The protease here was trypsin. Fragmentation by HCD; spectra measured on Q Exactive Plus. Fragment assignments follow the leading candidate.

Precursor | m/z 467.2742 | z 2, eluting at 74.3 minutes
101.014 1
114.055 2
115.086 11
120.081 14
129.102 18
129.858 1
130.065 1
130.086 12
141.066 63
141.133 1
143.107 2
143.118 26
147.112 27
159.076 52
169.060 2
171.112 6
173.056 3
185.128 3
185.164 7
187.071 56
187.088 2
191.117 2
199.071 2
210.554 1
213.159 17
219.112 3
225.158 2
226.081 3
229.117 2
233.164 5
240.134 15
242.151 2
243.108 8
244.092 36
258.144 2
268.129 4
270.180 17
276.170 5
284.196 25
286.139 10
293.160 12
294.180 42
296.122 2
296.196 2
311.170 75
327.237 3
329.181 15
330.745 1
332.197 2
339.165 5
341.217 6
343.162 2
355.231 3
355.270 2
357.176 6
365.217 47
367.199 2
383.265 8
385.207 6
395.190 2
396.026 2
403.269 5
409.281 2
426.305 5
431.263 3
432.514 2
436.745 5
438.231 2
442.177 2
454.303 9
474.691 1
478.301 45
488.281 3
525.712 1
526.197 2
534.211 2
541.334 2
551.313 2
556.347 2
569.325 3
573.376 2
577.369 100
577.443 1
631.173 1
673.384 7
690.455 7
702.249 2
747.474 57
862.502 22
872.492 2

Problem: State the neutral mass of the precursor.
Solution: The expression (m/z − 1.00728) × 2 evaluates to 932.534 Da.

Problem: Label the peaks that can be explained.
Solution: 147.112 is y1; 294.180 is y2; 365.217 is y3; 478.301 is y4; 577.369 is y5; 690.455 is y6; 747.474 is y7; 862.502 is y8; 187.071 is b2; 244.092 is b3; 357.176 is b4; 569.325 is b6; 129.102 is y1-H2O; 130.086 is y1-NH3; 276.170 is y2-H2O; 169.060 is b2-H2O; 226.081 is b3-H2O; 339.165 is b4-H2O; 438.231 is b5-H2O; 551.313 is b6-H2O; 159.076 is a2; 329.181 is a4; 541.334 is a6; 143.118 is int(GI-CO); 171.112 is int(GI); 173.056 is int(DG); 185.128 is int(LA); 185.164 is int(IV-CO); 191.117 is int(AF-CO); 213.159 is int(IV); 219.112 is int(AF); 270.180 is int(GIV); 284.196 is int(VLA); 286.139 is int(DGI); 332.197 is int(LAF); 383.265 is int(GIVL); 385.207 is int(DGIV); 431.263 is int(VLAF); 120.081 is Imm-F

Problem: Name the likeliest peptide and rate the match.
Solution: ADGIVLAFK (high)

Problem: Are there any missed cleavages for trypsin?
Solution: None were missed.

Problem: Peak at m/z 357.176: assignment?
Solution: Peak m/z 357.176 -> b4: the first 4 residues (ADGI), charge 1+.